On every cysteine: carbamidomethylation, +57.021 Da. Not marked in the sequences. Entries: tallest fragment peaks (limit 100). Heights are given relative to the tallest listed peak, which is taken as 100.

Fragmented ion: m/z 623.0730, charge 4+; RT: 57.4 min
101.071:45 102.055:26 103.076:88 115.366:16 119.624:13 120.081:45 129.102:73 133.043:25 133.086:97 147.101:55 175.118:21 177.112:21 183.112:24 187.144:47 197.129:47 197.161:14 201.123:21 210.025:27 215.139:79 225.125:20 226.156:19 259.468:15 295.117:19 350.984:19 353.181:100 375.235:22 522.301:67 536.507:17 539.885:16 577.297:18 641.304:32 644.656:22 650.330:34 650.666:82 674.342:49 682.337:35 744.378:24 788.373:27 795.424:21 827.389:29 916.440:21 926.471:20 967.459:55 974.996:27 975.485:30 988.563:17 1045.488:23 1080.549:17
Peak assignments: 175.118 = y1 +R, 375.235 = y3 +SL, 522.301 = y4 +F, 682.337 = y5 +C, 795.424 = y6 +I, 967.459 = y8 +GD, 1080.549 = y9 +L, 926.471 = y15++, 974.996 = y16++ +P, 650.330 = y16+++, 225.125 = b2-H2O, 353.181 = b3-H2O, 975.485 = b17-H2O++, 102.055 = a1, 215.139 = a2, 101.071 = imm Q, 120.081 = imm F, 133.043 = imm C(cam)
Proposed peptide: ELQVAPKEEQEKLGDICFSLR (prob. 90%)
Formula: C108H177N29O36S; Calculated mass: 2488.2632 Da; Observed mass: 2488.263 Da; Order not shown by the fragments: E1-A5, K7-K12, G14-D15, S19-L20

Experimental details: Species listed for the study: Mus musculus and Rattus norvegicus. The sample: genotype: T178B knockdown (shRNA); treatment: affinity purification with anti-PTPRS; method: Q Exactive HF-X, HCD top25. Protease for the digest: trypsin.